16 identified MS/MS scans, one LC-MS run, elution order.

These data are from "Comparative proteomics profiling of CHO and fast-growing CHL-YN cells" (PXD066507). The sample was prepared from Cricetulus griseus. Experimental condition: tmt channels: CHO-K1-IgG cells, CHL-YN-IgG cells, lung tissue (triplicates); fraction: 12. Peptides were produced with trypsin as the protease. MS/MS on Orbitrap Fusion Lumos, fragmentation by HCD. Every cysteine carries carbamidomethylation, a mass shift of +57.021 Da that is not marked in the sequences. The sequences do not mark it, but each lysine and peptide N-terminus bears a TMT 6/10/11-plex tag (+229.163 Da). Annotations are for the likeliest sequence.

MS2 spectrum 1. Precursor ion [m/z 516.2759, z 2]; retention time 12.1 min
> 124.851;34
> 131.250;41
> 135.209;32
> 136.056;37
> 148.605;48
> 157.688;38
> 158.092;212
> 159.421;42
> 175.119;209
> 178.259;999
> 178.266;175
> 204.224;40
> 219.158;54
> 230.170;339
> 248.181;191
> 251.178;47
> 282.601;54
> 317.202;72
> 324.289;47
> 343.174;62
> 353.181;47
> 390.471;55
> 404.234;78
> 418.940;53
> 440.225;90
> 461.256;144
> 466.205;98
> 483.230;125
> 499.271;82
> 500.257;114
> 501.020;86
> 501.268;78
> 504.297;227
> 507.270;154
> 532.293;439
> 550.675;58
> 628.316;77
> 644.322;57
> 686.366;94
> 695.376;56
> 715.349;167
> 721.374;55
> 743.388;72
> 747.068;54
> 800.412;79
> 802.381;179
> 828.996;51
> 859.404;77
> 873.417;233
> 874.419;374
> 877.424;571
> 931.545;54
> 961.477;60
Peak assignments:
y1 +R 175.119
y6 500.257
y8 +GA 628.316
y9 +S 715.349
b1 +S 317.202
b2 +S 404.234
b3 +G 461.256
b4 +A 532.293
b6 +PG 686.366
b7 +G 743.388
b8 +G 800.412
y1-NH3 158.092
y6-NH3 483.230
a4 504.297
parent-H2O++ 507.270
whole tag 230.170
Candidate peptides:
* SSGAPGGGGR - 99%
Modified residues: only the fixed ones | Error: +1.3 ppm | Backbone bonds with an ion: 8 of 9

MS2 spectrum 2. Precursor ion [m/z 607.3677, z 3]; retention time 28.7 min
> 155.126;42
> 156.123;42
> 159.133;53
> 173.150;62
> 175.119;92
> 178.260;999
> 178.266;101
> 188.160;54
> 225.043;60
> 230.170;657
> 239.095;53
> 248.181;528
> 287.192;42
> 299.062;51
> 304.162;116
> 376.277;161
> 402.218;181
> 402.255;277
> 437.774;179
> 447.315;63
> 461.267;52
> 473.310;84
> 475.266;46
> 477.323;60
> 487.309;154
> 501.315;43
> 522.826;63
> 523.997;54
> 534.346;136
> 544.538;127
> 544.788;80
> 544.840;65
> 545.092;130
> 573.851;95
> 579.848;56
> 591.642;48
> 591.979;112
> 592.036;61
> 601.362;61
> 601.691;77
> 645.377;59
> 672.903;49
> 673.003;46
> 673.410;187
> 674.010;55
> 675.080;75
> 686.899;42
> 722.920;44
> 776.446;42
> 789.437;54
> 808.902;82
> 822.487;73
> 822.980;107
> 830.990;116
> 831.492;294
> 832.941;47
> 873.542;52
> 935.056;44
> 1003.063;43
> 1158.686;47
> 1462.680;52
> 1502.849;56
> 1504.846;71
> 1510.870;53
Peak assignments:
y1 +K 376.277
y2 +T 477.323
y3 +G 534.346
y5 +NQ 776.446
b3++ +KTD 402.255
b4++ +A 437.774
b5++ +V 487.309
b6++ +A 522.826
b7 +N 1158.686
b7++ 579.848
b10++ +QGT 722.920
y4-NH3 645.377
parent-H2O+++ 601.362
parent-NH3+++ 601.691
whole tag 230.170
Candidate peptides:
* KTDAVANQGTK - 99%
Modified residues: only the fixed ones | Error: +2.2 ppm | Backbone bonds with an ion: 8 of 10

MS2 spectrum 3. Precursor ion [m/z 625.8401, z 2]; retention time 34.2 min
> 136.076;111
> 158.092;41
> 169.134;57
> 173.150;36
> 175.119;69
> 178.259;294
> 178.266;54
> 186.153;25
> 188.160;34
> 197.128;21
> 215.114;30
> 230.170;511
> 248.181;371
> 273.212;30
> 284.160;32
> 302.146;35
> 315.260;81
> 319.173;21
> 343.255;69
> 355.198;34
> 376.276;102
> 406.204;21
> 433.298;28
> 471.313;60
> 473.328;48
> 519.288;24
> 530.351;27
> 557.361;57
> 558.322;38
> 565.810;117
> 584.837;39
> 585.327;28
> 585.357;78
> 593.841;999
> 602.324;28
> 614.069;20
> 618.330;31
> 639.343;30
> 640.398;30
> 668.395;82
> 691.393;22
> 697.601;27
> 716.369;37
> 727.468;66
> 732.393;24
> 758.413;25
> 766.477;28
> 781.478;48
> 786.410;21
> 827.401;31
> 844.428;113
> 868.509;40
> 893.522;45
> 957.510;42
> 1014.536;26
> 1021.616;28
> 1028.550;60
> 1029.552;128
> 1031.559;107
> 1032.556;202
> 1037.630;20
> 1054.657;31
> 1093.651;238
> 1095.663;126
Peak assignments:
y1 +R 175.119
y3 +SG 319.173
y4 +S 406.204
y5 +I 519.288
b1 +I 343.255
b2 +Q 471.313
b3 +N 585.357
b4 +M(+15.99) 732.393
y1-NH3 158.092
y2-NH3 215.114
y3-NH3 302.146
y6-CH4SO 602.324
y7-CH4SO 716.369
y8-CH4SO 844.428
b4-CH4SO 668.395
b5-CH4SO 781.478
b6-CH4SO 868.509
a1 315.260
a3 557.361
parent-CH4SO++ 593.841
whole tag 230.170
Candidate peptides:
* IQNM(+15.99)ISSGR - 90%
Modified residues: oxidation on M4 | Error: +0.4 ppm | Backbone bonds with an ion: 7 of 8

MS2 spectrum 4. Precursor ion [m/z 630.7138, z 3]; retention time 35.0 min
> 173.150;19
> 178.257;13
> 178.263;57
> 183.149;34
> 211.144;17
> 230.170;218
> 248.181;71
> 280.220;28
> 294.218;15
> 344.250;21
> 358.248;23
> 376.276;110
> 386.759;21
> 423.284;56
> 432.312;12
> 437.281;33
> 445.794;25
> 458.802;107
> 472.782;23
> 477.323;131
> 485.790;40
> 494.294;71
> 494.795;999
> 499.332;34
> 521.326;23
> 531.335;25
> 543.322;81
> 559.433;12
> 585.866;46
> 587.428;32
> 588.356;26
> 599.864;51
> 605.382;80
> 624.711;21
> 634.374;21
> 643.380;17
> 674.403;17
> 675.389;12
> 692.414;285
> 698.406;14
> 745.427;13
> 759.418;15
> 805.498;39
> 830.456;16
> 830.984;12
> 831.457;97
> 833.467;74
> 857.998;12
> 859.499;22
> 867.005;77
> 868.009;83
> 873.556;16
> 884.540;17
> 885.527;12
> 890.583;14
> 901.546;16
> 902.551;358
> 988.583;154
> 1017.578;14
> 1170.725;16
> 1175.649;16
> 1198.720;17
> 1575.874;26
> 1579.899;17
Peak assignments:
y1 +K 376.276
y2 +T 477.323
y3 +Q 605.382
y4 +S 692.414
y5 +I 805.498
y6 +P 902.551
y7 +D 1017.578
y9 +GT 1175.649
b1 +K 587.428
b1++ 294.218
b2++ +Q 358.248
b3++ +G 386.759
b4 +T 873.556
b4++ 437.281
b5 +D 988.583
b5++ 494.795
b6++ +P 543.322
b7 +I 1198.720
b7++ 599.864
b8++ +S 643.380
y3-NH3 588.356
y4-H2O 674.403
y4-NH3 675.389
y6-H2O 884.540
y6-NH3 885.527
b5-H2O++ 485.790
b8-H2O++ 634.374
b9-H2O++ 698.406
a1 559.433
a7 1170.725
parent-H2O+++ 624.711
PI-CO internal 183.149
PI internal 211.144
whole tag 230.170
Candidate peptides:
* KQGTDPISQTK - 99%
Modified residues: only the fixed ones | Error: +0.3 ppm | Backbone bonds with an ion: 10 of 10

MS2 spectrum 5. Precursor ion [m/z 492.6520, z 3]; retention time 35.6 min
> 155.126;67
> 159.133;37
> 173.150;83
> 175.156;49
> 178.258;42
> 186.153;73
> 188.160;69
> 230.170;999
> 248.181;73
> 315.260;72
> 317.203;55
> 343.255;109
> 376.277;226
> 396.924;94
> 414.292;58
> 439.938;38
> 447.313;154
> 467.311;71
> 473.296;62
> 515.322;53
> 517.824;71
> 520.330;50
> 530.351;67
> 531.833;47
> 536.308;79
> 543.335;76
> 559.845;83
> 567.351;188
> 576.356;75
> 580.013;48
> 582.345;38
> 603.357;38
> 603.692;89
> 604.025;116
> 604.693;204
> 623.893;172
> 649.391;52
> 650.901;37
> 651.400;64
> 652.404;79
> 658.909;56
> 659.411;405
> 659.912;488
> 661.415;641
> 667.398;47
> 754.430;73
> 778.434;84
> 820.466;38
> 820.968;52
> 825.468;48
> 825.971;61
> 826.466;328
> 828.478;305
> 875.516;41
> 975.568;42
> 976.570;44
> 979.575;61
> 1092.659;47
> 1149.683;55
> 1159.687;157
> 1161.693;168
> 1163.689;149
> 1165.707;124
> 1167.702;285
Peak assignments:
y1 +K 376.277
y2 +A 447.313
y3 +E 576.356
y4++ +K 467.311
y5++ +E 531.833
y6++ +A 567.351
b1 +L 343.255
b2 +A 414.292
b3 +E 543.335
b5++ +KE 515.322
a1 315.260
whole tag 230.170
Candidate peptides:
* LAEKEAK - 90%
Modified residues: only the fixed ones | Error: +1.0 ppm | Backbone bonds with an ion: 6 of 6

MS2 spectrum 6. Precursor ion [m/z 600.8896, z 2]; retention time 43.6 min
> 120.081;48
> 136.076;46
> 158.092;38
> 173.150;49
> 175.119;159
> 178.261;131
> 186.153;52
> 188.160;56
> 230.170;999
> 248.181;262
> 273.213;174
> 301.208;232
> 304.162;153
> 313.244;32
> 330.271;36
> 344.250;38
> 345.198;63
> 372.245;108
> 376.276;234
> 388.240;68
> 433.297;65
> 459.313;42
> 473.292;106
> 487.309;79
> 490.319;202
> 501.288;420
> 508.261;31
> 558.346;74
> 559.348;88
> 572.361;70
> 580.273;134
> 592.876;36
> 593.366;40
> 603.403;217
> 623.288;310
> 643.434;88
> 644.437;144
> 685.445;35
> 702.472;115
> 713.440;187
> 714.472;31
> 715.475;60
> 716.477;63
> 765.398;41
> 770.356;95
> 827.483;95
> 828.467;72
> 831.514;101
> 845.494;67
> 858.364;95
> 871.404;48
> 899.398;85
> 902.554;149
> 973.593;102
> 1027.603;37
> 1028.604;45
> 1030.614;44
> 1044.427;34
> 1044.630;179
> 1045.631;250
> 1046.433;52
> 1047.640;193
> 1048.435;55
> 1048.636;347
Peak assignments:
y1 +K 376.276
y2 +G 433.297
y4 +PL 643.434
y5 +A 714.472
b1 +A 301.208
b2 +S 388.240
b3 +V 487.309
b4 +A 558.346
a1 273.213
a3 459.313
whole tag 230.170
Candidate peptides:
* ASVAPLGK - 90%
Modified residues: only the fixed ones | Error: +0.2 ppm | Backbone bonds with an ion: 6 of 7
Likely interfering peptide: AAEVLNK, 2+, precursor 601.88. Ions: b2 372.245, y2 490.319, b3 501.288, y3 603.403, y4 702.472, b5 713.440, b6 827.483, y5 831.514, y6 902.554

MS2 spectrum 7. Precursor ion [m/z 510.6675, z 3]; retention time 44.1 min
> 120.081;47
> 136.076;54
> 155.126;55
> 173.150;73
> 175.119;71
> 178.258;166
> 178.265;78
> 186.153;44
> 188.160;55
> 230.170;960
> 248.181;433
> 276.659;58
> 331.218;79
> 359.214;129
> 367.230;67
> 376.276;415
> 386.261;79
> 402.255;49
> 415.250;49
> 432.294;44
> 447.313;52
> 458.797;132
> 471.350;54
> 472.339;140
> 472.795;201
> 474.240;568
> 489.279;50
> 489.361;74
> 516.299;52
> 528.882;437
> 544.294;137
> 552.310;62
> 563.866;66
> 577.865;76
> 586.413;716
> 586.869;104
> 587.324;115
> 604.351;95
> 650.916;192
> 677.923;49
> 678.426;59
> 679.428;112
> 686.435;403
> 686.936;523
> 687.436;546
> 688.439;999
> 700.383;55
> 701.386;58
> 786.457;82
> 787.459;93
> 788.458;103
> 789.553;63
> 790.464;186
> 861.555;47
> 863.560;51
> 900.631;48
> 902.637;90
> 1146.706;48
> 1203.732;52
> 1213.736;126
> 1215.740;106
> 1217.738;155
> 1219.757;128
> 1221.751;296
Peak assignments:
y1 +K 376.276
y2 +L 489.361
y3 +P 586.413
y4++ +K 472.339
y5++ +I 528.882
b1 +E 359.214
b2 +D 474.240
b3 +I 587.324
b4++ +K 472.795
b6++ +PL 577.865
y2-H2O 471.350
a1 331.218
whole tag 230.170
Candidate peptides:
* EDIKPLK - 99%
Modified residues: only the fixed ones | Error: +0.6 ppm | Backbone bonds with an ion: 6 of 6

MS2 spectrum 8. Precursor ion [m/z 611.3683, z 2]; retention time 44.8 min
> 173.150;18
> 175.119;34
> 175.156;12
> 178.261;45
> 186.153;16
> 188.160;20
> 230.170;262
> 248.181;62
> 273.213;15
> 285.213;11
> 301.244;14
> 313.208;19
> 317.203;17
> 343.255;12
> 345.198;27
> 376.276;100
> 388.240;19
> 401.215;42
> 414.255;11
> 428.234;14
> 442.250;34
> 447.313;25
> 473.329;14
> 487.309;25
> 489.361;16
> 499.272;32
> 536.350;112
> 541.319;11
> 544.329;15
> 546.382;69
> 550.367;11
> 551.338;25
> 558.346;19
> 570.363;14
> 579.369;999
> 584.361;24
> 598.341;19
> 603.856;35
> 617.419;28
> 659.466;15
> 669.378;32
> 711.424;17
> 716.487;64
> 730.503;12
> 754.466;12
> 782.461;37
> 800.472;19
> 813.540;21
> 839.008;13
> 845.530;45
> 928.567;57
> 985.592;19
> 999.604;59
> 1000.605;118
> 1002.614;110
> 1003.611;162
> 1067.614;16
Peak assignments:
y1 +K 376.276
y2 +L 489.361
y3 +G 546.382
y4 +I 659.466
y5 +G 716.487
y6 +E 845.530
b2-CH4SO 442.250
b3-CH4SO 499.272
b5-CH4SO 669.378
b6-CH4SO 782.461
parent-CH4SO++ 579.369
whole tag 230.170
Candidate peptides:
* M(+15.99)EGIGLK - 90%
Modified residues: oxidation on M1 | Error: +1.3 ppm | Backbone bonds with an ion: 6 of 6

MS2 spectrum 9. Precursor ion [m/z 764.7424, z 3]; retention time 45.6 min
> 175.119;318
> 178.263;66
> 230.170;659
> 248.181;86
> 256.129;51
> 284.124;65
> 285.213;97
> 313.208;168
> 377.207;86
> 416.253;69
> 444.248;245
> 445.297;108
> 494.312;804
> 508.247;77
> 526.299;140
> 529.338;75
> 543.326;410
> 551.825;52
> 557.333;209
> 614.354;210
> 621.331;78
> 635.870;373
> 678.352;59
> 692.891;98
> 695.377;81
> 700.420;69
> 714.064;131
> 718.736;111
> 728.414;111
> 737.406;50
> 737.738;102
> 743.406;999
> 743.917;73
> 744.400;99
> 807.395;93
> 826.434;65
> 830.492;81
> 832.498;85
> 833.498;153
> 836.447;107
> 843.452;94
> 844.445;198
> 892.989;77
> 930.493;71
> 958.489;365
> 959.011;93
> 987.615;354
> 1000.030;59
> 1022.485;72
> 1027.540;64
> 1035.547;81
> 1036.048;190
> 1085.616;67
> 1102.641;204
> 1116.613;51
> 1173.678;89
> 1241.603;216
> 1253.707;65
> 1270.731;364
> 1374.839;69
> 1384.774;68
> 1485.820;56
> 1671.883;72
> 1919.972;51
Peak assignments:
y1 +R 175.119
y5 543.326
y7 +SK 987.615
y7++ 494.312
y8 +D 1102.641
y8++ 551.825
y9 +A 1173.678
y10 +P 1270.731
y10++ 635.870
y11 +N 1384.774
y11++ 692.891
y12 +T 1485.820
y14 +GE 1671.883
y14++ 836.447
y15++ +L 892.989
b1 +M(+15.99) 377.207
b2 +M 508.247
b3 +L 621.331
b4 +G 678.352
b5 +E 807.395
b7 +TN 1022.485
y5-NH3 526.299
y8-NH3 1085.616
y10-NH3 1253.707
b2-CH4SO 444.248
b3-CH4SO 557.333
b4-CH4SO 614.354
b6-CH4SO 844.445
b7-CH4SO 958.489
b10-CH4SO 1241.603
parent-CH4SO+++ 743.406
PGT internal 256.129
PAD internal 284.124
SK internal 445.297
PADSK internal 728.414
whole tag 230.170
Candidate peptides:
* M(+15.99)MLGETNPADSKPGTIR - 95%
Modified residues: oxidation on M1 | Error: +1.5 ppm | Backbone bonds with an ion: 12 of 16

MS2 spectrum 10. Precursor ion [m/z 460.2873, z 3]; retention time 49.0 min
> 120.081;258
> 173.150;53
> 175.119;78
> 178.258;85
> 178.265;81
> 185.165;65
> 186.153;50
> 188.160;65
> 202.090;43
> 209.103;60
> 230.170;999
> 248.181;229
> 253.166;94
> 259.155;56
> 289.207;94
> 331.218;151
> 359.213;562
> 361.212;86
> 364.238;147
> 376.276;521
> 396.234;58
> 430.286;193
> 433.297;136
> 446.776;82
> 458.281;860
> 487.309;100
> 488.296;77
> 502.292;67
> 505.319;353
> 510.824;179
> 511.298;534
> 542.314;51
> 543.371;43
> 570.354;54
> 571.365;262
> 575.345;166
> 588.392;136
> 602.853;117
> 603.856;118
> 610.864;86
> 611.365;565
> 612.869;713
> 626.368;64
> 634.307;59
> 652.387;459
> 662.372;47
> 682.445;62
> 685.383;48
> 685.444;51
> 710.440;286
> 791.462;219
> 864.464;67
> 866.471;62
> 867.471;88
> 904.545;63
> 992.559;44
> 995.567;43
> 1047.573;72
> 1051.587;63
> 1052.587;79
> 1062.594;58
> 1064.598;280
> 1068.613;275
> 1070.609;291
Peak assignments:
y1 +K 376.276
y2 +E 505.319
y2++ 253.166
y3 +F 652.387
y6++ +VIR 510.824
b1 +E 359.213
b2 +V 458.281
b3 +I 571.365
b4++ +R 364.238
b6++ +FE 502.292
y2-H2O 487.309
y2-NH3 488.296
y4-NH3 791.462
y4-NH3++ 396.234
y5-NH3 904.545
b4-NH3 710.440
a1 331.218
a2 430.286
a3 543.371
immonium F 120.081
whole tag 230.170
Candidate peptides:
* EVIRFEK - 99%
Modified residues: only the fixed ones | Error: +1.1 ppm | Backbone bonds with an ion: 6 of 6

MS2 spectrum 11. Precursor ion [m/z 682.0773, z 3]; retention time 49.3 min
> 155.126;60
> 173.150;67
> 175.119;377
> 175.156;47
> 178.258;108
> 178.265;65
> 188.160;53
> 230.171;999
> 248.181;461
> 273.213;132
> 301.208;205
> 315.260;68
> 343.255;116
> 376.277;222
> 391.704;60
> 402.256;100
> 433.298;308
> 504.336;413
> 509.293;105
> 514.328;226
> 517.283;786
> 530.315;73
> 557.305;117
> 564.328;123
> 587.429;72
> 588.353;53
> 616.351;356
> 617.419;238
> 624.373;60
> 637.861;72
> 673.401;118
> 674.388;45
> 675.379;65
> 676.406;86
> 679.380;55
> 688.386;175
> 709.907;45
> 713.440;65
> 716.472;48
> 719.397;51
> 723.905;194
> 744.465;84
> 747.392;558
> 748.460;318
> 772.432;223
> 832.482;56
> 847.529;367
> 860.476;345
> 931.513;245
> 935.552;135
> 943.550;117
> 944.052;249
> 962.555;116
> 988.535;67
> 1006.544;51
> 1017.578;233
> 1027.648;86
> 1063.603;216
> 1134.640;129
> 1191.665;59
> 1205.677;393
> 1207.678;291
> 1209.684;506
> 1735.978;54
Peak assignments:
y1 +R 175.119
y5 557.305
y7 +LK 1027.648
y7++ 514.328
b1 +K 587.429
b2 +E 716.472
b4 +WD 1017.578
b4++ 509.293
b6++ +LK 744.465
b10++ 935.552
parent-NH3+++ 676.406
whole tag 230.171
Candidate peptides:
* KEWDLKPVADR - 90%
Modified residues: only the fixed ones | Error: +0.7 ppm | Backbone bonds with an ion: 5 of 10
Likely interfering peptide: ATDVMIAGK, 2+, precursor 682.41. Ions: y1 376.277, b2 402.256, y2 433.298, y3 504.336, b3 517.283, b4 616.351, y4 617.419, b5 747.392, y5 748.460, y6 847.529, b6 860.476, b7 931.513, y7 962.555, b8 988.535, y8 1063.603

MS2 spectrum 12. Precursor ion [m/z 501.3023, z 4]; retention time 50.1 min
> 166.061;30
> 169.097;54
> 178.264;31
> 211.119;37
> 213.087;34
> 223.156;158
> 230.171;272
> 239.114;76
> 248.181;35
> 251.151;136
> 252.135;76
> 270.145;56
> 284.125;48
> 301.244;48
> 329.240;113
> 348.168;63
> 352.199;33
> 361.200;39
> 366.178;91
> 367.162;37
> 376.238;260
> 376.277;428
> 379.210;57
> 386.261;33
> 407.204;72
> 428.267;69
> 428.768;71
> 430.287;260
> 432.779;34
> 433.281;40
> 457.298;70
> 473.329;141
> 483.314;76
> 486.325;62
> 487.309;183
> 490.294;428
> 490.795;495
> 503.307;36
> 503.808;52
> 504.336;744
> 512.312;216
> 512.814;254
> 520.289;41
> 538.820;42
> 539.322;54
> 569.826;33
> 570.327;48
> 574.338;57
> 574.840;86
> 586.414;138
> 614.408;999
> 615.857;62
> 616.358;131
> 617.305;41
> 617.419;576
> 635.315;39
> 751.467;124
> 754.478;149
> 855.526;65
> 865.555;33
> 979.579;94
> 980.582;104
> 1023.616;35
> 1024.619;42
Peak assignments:
y1 +K 376.277
y2 +Q 504.336
y3 +L 617.419
y4 +H 754.478
y5 +T 855.526
y5++ 428.267
y7 +PA 1023.616
y7++ 512.312
y8++ +D 569.826
b1 +V 329.240
b2 +T 430.287
b4 +AI 614.408
b5 +H 751.467
b5++ 376.238
b6++ +I 432.779
b7 +D 979.579
b7++ 490.294
b8++ +P 538.820
b9++ +A 574.338
y2-H2O 486.325
y2-NH3 487.309
y7-H2O++ 503.307
b3-H2O 483.314
b10-H2O++ 615.857
a1 301.244
a3 473.329
a4 586.414
PA internal 169.097
TH-CO internal 211.119
DP internal 213.087
IH-CO internal 223.156
TH internal 239.114
IH internal 251.151
PAT-H2O internal 252.135
PAT internal 270.145
DPA internal 284.125
THL internal 352.199
HID internal 366.178
HLQ internal 379.210
PATH internal 407.204
PATHL internal 520.289
whole tag 230.171
y5++ isotope 428.768
b7++ isotope 490.795
y7++ isotope 512.814
b8++ isotope 539.322
b7 isotope 980.582
y7 isotope 1024.619
Candidate peptides:
* VTAIHIDPATHLQK - 99%
Modified residues: only the fixed ones | Error: +1.2 ppm | Backbone bonds with an ion: 12 of 13

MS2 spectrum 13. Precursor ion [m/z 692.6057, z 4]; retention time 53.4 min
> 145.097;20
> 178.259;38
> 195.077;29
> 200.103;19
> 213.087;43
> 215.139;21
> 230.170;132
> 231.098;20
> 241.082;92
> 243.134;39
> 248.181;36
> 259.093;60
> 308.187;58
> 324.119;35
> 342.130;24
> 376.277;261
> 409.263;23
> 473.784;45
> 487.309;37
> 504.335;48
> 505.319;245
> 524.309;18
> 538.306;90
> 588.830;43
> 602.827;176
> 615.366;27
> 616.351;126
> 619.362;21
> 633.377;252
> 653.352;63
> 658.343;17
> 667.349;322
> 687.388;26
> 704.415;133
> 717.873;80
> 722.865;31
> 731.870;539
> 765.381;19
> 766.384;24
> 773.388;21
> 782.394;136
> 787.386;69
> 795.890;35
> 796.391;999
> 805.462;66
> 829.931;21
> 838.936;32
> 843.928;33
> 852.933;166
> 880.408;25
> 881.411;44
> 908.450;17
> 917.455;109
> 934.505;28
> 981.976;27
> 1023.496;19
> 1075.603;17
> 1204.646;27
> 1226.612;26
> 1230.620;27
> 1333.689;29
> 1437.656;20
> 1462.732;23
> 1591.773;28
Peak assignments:
y1 +K 376.277
y2 +E 505.319
y3 +Q 633.377
y4 +A 704.415
y5 +T 805.462
y6 +E 934.505
b3++ +KTE 409.263
b4++ +E 473.784
b5 +E 1075.603
b5++ 538.306
b6 +E 1204.646
b6++ 602.827
b7 +E 1333.689
b7++ 667.349
b8 +E 1462.732
b8++ 731.870
b9 +E 1591.773
b9++ 796.391
b10++ +L 852.933
b11++ +E 917.455
b12++ +E 981.976
y2-H2O 487.309
y3-H2O 615.366
y3-NH3 616.351
y3-H2O++ 308.187
y4-NH3 687.388
b7-H2O++ 658.343
b8-H2O++ 722.865
b9-H2O++ 787.386
b10-H2O++ 843.928
b11-H2O++ 908.450
b13-H2O++ 1023.496
AQ internal 200.103
TE-H2O internal 213.087
EL-CO internal 215.139
TE internal 231.098
EE-H2O internal 241.082
EL internal 243.134
EE internal 259.093
whole tag 230.170
Candidate peptides:
* KTEEEEEEELEETAQEK - 99%
Modified residues: only the fixed ones | Error: +1.2 ppm | Backbone bonds with an ion: 14 of 16

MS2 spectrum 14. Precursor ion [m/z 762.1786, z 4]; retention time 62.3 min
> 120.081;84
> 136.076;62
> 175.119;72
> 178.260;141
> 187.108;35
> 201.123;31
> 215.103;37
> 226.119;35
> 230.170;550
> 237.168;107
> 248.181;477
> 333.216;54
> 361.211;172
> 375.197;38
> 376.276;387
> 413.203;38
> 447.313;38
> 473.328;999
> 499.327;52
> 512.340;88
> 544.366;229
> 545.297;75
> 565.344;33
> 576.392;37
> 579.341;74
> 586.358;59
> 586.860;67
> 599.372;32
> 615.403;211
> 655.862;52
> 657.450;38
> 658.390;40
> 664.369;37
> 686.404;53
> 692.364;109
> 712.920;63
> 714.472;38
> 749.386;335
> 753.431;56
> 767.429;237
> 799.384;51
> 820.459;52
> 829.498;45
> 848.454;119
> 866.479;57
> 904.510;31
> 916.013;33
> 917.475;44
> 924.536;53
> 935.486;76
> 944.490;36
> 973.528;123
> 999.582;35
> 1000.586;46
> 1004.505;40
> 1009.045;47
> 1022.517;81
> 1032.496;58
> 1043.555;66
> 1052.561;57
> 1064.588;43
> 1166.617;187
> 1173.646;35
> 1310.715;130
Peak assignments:
y1 +K 376.276
y2 +P 473.328
y2++ 237.168
y3 +A 544.366
y4 +A 615.403
y5 +V 714.472
y6 +D 829.498
b1 +M 361.211
b3 +PS 545.297
b4 +F 692.364
b5 +G 749.386
b6 +V 848.454
b7 +S 935.486
b8 +S 1022.517
b11++ +PGK 767.429
b13++ +PT 866.479
b14++ +V 916.013
b15++ +D 973.528
b16++ +A 1009.045
b17++ +S 1052.561
b19++ +LD 1166.617
b7-H2O 917.475
b8-H2O 1004.505
b17-H2O++ 1043.555
a1 333.216
a4 664.369
a6 820.459
VS internal 187.108
TV internal 201.123
VD internal 215.103
PTVD internal 413.203
PGK internal 512.340
SPGK internal 599.372
immonium F 120.081
whole tag 230.170
Candidate peptides:
* MPSFGVSSPGKPTVDASLDVAAPK - 99%
Modified residues: only the fixed ones | Error: +0.9 ppm | Backbone bonds with an ion: 19 of 23

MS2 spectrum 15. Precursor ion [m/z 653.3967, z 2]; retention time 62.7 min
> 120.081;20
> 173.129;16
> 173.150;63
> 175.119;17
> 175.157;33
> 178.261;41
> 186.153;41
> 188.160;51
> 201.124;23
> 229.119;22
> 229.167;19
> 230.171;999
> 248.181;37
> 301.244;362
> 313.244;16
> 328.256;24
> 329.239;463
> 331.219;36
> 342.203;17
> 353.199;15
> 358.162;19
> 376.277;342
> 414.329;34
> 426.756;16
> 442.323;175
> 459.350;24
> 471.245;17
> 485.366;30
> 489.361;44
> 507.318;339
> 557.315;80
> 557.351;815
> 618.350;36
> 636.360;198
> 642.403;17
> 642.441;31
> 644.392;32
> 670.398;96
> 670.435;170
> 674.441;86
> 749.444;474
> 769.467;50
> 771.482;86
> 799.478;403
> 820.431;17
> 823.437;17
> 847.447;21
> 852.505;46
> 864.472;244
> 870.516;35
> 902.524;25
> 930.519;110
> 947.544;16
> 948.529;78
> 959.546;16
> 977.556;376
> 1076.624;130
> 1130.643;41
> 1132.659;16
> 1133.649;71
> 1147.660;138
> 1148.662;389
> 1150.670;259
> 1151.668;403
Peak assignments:
y1 +K 376.277
y2 +M 507.318
y3 +E 636.360
y4 +L 749.444
y5 +D 864.472
y6 +L 977.556
b1 +V 329.239
b2 +L 442.323
b3 +D 557.351
b4 +L 670.435
b5 +E 799.478
b6 +M 930.519
y3-H2O 618.350
y5-NH3 847.447
y6-H2O 959.546
a1 301.244
a2 414.329
a4 642.441
a5 771.482
a6 902.524
parent-H2O++ 644.392
LD-CO internal 201.124
LD internal 229.119
LDL internal 342.203
DLE internal 358.162
LDLE internal 471.245
whole tag 230.171
Candidate peptides:
* VLDLEMK - 99%
Modified residues: only the fixed ones | Error: +0.7 ppm | Backbone bonds with an ion: 6 of 6

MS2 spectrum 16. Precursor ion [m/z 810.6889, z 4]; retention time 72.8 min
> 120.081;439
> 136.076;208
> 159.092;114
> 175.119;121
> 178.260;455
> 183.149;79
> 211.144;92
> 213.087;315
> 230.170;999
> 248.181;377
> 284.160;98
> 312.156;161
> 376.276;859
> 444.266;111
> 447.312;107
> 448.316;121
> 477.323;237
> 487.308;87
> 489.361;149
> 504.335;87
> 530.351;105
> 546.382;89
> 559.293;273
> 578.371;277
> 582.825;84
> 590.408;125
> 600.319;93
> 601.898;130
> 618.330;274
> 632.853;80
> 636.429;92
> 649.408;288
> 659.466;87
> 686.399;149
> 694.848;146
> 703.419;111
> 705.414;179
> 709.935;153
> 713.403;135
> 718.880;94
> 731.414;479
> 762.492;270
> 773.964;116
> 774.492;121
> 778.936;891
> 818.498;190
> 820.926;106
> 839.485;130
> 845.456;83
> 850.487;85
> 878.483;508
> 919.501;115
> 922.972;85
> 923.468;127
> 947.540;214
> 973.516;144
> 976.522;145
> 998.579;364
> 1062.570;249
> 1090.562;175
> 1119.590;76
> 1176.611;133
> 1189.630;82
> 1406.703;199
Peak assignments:
y1 +K 376.276
y6++ 601.898
y8++ +TD 709.935
y9++ +Q 773.964
y10++ +M 839.485
y11++ +C 919.501
y12++ +N 976.522
b2 +DV 444.266
b4 +SS 618.330
b5 +L 731.414
b6 +F 878.483
b8 +PD 1090.562
b9 +V 1189.630
b4-H2O 600.319
b5-H2O 713.403
a5 703.419
a6 850.487
a8 1062.570
PDV internal 312.156
immonium F 120.081
whole tag 230.170
Candidate peptides:
* DVSSLFPDVVNCMQTDNLELKK - 98%
Modified residues: only the fixed ones | Error: +2.4 ppm | Backbone bonds with an ion: 13 of 21